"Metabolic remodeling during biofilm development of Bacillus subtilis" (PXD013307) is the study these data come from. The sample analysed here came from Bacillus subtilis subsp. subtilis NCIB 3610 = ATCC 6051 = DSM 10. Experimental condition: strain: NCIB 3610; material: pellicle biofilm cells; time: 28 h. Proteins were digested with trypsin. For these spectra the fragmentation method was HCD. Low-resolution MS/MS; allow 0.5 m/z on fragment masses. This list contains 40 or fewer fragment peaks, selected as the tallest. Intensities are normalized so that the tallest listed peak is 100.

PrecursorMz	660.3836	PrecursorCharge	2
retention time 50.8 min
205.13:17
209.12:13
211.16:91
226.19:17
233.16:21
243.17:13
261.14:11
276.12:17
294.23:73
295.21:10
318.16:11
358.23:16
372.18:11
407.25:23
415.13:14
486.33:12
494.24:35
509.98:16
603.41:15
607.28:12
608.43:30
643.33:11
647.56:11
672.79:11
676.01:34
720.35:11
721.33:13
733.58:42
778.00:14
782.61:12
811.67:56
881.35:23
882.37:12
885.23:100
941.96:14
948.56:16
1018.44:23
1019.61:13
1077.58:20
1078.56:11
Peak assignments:
294.23	y(2)
407.25	y(3)
494.24	y(4)
607.28	y(5)
720.35	y(6)
948.56	y(8)
1077.58	y(9)
603.41	y(10)(2+)
243.17	b(2)
372.18	b(3)
276.12	y(2)-H2O
226.19	b(2)-NH3
1078.56	y(9) M+1
Leading candidate: NKEDILISLFK
Chance of being right: 99%
Could also be: none close
Monoisotopic mass: 1318.7497 Da
Matched intensity: 30%
Source protein: Fatty acid metabolism regulator protein (fadR, P94548)
Precursor neutral mass: 1318.753 Da